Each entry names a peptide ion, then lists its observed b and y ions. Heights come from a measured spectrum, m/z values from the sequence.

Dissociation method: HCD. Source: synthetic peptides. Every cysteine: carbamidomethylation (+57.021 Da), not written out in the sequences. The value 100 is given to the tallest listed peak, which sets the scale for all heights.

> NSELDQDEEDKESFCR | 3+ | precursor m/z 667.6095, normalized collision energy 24
175.119	4% [y1]
202.082	37% [b2]
331.125	27% [b3]
413.697	2% [y6++]
444.209	6% [b4]
482.218	3% [y3]
535.732	5% [y8++]
569.250	7% [y4]
600.253	7% [y9++]
657.767	17% [y10++]
687.294	2% [b6]
698.293	9% [y5]
721.796	22% [y11++]
779.310	89% [y12++]
826.388	3% [y6]
835.852	100% [y13++]
900.373	72% [y14++]
941.415	3% [y7]
943.889	21% [y15++]

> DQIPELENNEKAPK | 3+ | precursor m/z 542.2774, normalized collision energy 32
147.113	2% [y1]
244.093	100% [b2]
244.166	27% [y2]
315.203	8% [y3]
357.177	6% [b3]
443.298	4% [y4]
521.780	7% [y9++]
572.340	1% [y5]
583.272	1% [b5]
586.301	6% [y10++]
634.828	88% [y11++]
686.383	1% [y6]
691.370	9% [y12++]
800.426	6% [y7]
929.469	6% [y8]
1042.553	10% [y9]
1171.595	4% [y10]

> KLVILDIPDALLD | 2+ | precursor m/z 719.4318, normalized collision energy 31
134.045	2% [y1]
242.186	2% [b2]
247.129	89% [y2]
341.255	9% [b3]
360.213	2% [y3]
454.339	18% [b4]
504.310	9% [b9++]
539.829	18% [b10++]
567.423	15% [b5]
596.371	5% [b11++]
643.330	26% [y6]
682.450	24% [b6]
756.414	3% [y7]
795.534	79% [b7]
984.525	6% [y9]
1007.614	20% [b9]
1078.651	100% [b10]
1191.735	85% [b11]

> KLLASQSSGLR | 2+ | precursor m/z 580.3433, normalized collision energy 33
175.119	7% [y1]
242.186	10% [b2]
345.224	2% [y3]
355.270	9% [b3]
426.307	6% [b4]
432.257	3% [y4]
513.340	2% [b5]
519.289	11% [y5]
647.347	11% [y6]
734.379	43% [y7]
805.416	67% [y8]
918.500	100% [y9]
1031.584	43% [y10]

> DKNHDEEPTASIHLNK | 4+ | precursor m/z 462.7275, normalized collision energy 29
147.113	24% [y1]
244.129	13% [b2]
248.119	24% [b4++]
256.153	44% [y4++]
261.156	41% [y2]
305.633	59% [b5++]
312.695	7% [y5++]
327.522	53% [y9+++]
356.153	13% [b9+++]
356.211	15% [y6++]
358.172	2% [b3]
370.154	28% [b6++]
374.240	47% [y3]
391.730	14% [y7++]
434.675	68% [b7++]
442.253	19% [y8++]
483.202	19% [b8++]
490.780	100% [y9++]
492.223	3% [b13+++]
495.231	18% [b4]
497.579	3% [y13+++]
511.299	70% [y4]
529.918	8% [b14+++]
533.725	19% [b9++]
535.594	8% [y14+++]
569.244	16% [b10++]
610.258	23% [b5]
612.760	15% [b11++]
624.383	18% [y5]
711.415	45% [y6]
739.301	17% [b6]
782.452	48% [y7]
868.343	30% [b7]
883.500	35% [y8]
980.552	10% [y9]

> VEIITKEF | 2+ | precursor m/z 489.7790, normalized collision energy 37
166.086	10% [y1]
229.118	100% [b2]
295.129	4% [y2]
319.181	2% [y5++]
342.202	8% [b3]
423.224	37% [y3]
524.271	37% [y4]
637.356	14% [y5]
750.440	7% [y6]
879.482	2% [y7]

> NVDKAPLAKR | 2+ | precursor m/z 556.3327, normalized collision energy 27
175.119	27% [y1]
214.119	38% [b2]
292.698	2% [y5++]
303.214	2% [y2]
329.146	17% [b3]
374.251	2% [y3]
392.264	17% [y7++]
449.777	58% [y8++]
457.241	11% [b4]
499.311	19% [y9++]
528.278	39% [b5]
584.388	100% [y5]
655.425	74% [y6]
783.520	33% [y7]
809.452	4% [b8]
898.547	83% [y8]
937.547	11% [b9]

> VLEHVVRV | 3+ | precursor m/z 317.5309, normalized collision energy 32
213.160	2% [b2]
274.187	37% [y2]
305.195	77% [y5++]
369.716	9% [y6++]
373.256	92% [y3]
426.259	6% [y7++]
472.324	100% [y4]
479.261	2% [b4]
609.383	50% [y5]
738.426	16% [y6]

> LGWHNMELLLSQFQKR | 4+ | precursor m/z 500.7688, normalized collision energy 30
171.113	17% [b2]
175.119	17% [y1]
289.674	8% [y4++]
302.843	3% [y7+++]
303.214	9% [y2]
304.651	2% [b5++]
353.703	9% [y5++]
370.171	3% [b6++]
397.219	72% [y6++]
431.272	15% [y3]
434.692	19% [b7++]
453.761	100% [y7++]
491.234	8% [b8++]
510.303	76% [y8++]
548.628	33% [y13+++]
566.846	50% [y9++]
578.341	49% [y4]
608.294	9% [b5]
610.654	17% [y14+++]
629.661	64% [y15+++]
631.367	18% [y10++]
696.887	7% [y11++]
706.399	30% [y5]
739.334	14% [b6]
753.909	25% [y12++]
793.432	97% [y6]
822.438	17% [y13++]
868.377	54% [b7]
906.516	50% [y7]
981.461	37% [b8]
1019.600	10% [y8]
1094.545	3% [b9]